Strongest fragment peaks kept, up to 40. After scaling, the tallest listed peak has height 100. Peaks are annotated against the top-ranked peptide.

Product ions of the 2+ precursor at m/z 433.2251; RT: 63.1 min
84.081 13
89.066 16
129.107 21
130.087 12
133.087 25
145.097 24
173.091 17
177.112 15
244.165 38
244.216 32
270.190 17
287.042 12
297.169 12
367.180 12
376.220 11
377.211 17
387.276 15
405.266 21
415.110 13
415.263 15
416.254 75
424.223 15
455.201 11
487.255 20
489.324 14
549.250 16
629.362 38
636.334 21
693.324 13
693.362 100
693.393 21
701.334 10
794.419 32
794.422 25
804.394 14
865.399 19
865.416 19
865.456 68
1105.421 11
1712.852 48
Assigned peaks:
imm. K-NH3: 84.081
y1-NH3: 130.087
a2: 145.097
b2: 173.091
y3: 376.220
p-H2O(2+): 424.223
y6-CH4SO: 629.362
y5: 636.334
y6: 693.362
b7-H2O: 701.334
y7: 794.419
Peptide: ATGM[Oxidation]LTQK
Reliability: 0.99
Modified residues: oxidation on M4
Explained intensity: 31%
Measured neutral mass: 864.436 Da
Stretches of unproven order: M4-L5, T6-K8

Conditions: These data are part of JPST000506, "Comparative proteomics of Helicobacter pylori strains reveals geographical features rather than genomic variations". Sample details: organism: Helicobacter pylori. Proteolysis was carried out with trypsin.